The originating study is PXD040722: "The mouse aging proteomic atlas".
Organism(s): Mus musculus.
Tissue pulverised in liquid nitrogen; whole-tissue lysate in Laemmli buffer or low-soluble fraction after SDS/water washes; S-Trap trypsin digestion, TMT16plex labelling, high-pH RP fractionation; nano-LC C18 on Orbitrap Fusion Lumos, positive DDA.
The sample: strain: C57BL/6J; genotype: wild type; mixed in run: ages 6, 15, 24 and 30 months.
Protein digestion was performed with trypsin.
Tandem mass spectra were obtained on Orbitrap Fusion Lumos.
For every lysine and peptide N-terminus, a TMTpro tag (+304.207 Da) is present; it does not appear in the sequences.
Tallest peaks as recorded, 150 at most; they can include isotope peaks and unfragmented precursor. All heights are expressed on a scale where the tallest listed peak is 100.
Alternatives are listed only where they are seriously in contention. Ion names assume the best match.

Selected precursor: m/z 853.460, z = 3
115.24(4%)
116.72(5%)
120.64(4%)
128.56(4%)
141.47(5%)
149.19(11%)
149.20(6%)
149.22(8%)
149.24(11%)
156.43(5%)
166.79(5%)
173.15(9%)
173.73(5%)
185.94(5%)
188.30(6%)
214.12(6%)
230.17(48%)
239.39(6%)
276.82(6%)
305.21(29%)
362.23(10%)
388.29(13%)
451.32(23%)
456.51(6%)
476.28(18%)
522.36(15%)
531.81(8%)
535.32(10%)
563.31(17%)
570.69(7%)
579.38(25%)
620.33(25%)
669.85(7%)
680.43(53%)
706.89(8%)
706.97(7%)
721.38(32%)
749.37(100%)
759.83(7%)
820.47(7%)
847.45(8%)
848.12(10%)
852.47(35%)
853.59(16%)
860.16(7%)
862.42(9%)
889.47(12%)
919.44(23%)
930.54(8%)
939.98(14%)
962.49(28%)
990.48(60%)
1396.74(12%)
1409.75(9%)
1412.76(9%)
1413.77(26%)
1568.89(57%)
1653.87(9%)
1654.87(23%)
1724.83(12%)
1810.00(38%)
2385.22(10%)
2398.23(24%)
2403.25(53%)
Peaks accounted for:
451.32	y1 +K
522.36	y2 +A
579.38	y3 +G
680.43	y4 +T
1568.89	y10
820.47	y11^2 +A
1810.00	y13 +P[Oxidation]G
362.23	b1 +G
476.28	b2 +N
563.31	b3 +S
620.33	b4 +G
749.37	b5 +E
862.42	b6 +P[Oxidation]
919.44	b7 +G
990.48	b8 +A
939.98	b14^2
535.32	a3
721.38	a5
962.49	a8
847.45	parent-H2O^3
889.47	internal P[Oxidation]GNKGD
305.21	tag ion
Interpretation: GNSGEP[Oxidation]GAP[Oxidation]GNKGDTGAK (75%)
Measured neutral mass: 2557.358 Da